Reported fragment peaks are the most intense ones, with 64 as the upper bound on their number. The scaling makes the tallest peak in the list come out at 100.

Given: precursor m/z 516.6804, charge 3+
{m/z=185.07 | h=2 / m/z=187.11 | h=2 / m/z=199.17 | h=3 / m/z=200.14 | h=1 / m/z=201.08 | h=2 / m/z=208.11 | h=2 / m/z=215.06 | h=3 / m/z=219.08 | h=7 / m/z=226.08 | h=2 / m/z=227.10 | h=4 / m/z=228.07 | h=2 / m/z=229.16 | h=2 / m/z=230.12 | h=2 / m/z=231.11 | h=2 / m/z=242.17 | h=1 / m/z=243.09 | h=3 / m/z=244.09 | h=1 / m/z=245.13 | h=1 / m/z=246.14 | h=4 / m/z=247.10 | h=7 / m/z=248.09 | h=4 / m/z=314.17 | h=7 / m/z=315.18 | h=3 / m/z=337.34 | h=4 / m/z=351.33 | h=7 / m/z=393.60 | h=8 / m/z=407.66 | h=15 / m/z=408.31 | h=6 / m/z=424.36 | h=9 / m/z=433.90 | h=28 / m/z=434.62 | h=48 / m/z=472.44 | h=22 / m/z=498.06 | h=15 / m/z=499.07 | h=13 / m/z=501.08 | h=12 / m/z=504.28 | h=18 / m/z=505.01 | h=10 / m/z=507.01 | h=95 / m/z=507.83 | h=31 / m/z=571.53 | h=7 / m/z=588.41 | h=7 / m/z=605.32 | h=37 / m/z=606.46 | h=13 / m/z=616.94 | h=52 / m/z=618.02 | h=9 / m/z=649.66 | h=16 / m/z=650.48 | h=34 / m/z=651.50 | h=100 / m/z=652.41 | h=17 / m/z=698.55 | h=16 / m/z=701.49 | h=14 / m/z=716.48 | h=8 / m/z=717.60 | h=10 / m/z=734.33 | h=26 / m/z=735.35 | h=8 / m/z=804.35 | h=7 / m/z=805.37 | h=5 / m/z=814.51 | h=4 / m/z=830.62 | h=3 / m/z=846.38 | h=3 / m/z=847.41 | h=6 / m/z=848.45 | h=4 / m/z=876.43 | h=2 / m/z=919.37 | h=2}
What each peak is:
605.32,y7
734.33,y8 +E
847.41,y9 +L
424.36,y9^2+
246.14,b2 +LK[Label:2H(4)]
588.41,b5 +K[Label:2H(4)]PI
701.49,b6 +L
351.33,b6^2+
814.51,b7 +L
407.66,b7^2+
472.44,b8^2+ +E
501.08,b9^2+ +G
606.46,y7 isotope
735.35,y8 isotope
Putative peptide: LK[Label:2H(4)]K[Label:2H(4)]PILLEGSPGVGK[Label:2H(4)] 99%
Monoisotopic mass: 1547.0200 Da | Error: -0.4 ppm | Cleavages seen: 6 of 14 | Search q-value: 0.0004 | Protein's organism: Homo sapiens | Neutral mass: 1547.019 Da | Residues whose order the peaks leave open: L1-K2, K3-I5, S10-K15

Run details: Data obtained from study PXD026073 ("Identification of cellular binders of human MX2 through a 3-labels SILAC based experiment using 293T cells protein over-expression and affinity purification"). The specimen is from Homo sapiens. Sample conditions: strain: 293T; material: cell lysate; extract: streptavidin affinity purification. Enzymatic digestion was performed using trypsin. MS instrument: LTQ Orbitrap Velos. MS2 resolution: low (0.5 m/z tolerance).